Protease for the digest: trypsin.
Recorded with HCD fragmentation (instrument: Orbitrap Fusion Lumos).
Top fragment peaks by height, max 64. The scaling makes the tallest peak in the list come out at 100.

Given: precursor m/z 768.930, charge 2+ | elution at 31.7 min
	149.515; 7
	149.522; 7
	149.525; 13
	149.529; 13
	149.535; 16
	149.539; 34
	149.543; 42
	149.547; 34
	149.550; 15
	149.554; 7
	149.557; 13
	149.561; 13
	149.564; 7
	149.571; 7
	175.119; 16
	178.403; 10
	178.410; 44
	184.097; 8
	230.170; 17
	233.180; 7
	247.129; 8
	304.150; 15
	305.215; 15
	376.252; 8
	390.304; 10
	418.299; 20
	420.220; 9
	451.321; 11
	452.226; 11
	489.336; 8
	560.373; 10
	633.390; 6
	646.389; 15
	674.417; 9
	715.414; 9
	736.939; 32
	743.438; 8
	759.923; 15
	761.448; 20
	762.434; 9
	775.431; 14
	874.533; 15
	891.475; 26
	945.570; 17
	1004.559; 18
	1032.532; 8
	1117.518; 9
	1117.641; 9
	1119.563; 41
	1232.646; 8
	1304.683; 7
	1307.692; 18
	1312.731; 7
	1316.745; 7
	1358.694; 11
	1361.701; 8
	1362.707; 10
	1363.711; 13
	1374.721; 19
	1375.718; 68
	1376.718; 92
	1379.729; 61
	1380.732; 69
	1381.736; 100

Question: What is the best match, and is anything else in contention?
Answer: {"[TMTpro]-LSQEEILGSTR": "99%"}

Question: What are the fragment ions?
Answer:
ion	m/z
y1 +R	175.119
y4 +GST	420.220
y6 +IL	646.389
y7 +E	775.431
y9 +QE	1032.532
y10 +S	1119.563
b1 +[TMTpro]-L	418.299
b3 +SQ	633.390
b4 +E	762.434
b5 +E	891.475
b6 +I	1004.559
b7 +L	1117.641
a1	390.304
p-H2O^2	759.923
intact tag	305.215

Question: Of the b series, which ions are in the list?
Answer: b1, b3, b4, b5, b6 and b7.

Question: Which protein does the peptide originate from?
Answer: Kinesin light chain 4 (KLC4, Q9NSK0), residues 17 to 27.